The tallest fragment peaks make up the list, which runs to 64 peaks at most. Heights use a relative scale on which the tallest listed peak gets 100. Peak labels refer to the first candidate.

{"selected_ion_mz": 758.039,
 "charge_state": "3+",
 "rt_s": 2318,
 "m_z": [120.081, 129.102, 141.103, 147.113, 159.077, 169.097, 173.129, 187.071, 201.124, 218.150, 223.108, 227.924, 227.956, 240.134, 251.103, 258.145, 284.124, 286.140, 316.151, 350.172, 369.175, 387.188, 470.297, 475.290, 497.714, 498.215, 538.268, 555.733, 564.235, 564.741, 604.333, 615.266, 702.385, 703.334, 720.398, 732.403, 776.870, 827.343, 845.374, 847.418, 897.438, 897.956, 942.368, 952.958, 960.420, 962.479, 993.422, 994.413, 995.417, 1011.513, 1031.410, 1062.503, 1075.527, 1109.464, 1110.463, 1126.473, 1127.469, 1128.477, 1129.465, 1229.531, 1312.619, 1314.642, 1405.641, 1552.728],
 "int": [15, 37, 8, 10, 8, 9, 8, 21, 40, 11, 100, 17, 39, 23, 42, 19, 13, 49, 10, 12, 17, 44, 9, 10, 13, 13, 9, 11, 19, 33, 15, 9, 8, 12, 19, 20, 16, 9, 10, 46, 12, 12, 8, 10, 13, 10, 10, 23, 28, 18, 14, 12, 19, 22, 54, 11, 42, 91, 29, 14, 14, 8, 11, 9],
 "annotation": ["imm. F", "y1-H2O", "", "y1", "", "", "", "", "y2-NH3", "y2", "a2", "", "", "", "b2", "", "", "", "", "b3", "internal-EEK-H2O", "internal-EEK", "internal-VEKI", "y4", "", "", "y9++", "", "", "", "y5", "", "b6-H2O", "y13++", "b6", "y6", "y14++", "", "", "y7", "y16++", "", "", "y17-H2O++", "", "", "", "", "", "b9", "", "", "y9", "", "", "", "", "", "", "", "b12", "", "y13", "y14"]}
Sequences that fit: {"SYVEKIFSGGEDLDQEEKAK": "firm"}
Share of listed intensity explained: 44% | Backbone bonds with an ion: 14 of 19

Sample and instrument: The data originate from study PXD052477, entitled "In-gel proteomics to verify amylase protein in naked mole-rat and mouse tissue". The study's record names Mus musculus and Heterocephalus glaber. Recorded for this sample: extract: in-gel tryptic digest. The enzyme used for digestion was trypsin. Fragmentation: HCD; instrument: Orbitrap Exploris 480.